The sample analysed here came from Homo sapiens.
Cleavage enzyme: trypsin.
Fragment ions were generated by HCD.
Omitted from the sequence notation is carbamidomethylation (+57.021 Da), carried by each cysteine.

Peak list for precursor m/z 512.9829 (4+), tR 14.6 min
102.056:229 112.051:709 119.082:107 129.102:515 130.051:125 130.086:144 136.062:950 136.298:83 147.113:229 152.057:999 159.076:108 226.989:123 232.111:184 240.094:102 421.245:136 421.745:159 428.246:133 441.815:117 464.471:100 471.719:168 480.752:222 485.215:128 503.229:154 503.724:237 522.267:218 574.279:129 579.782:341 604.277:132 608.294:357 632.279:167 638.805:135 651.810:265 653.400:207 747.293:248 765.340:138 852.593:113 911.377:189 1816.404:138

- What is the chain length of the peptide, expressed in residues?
  It has 20 residues.

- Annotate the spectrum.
  147.113 (y1+) | 428.246 (y4+) | 653.400 (y6+) | 421.245 (y8++) | 522.267 (y10++) | 579.782 (y11++) | 608.294 (y12++) | 651.810 (y13++) | 503.229 (b5+) | 632.279 (b6+) | 747.293 (b7+) | 129.102 (y1-H2O+) | 130.086 (y1-NH3+) | 765.340 (y15-NH3++) | 485.215 (b5-H2O+) | 604.277 (a6+) | 102.056 (immonium E)

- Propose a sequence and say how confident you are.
  KAMGDEDSGDSDTSPKPSPK (confident)

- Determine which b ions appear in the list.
  b5, b6 and b7.

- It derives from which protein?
  Disks large-associated protein 1 (DLGAP1, O14490), residues 349 to 368.

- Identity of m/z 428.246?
  The identity of the m/z 428.246 peak is y4+: the last 4 residues (PSPK), charge 1+.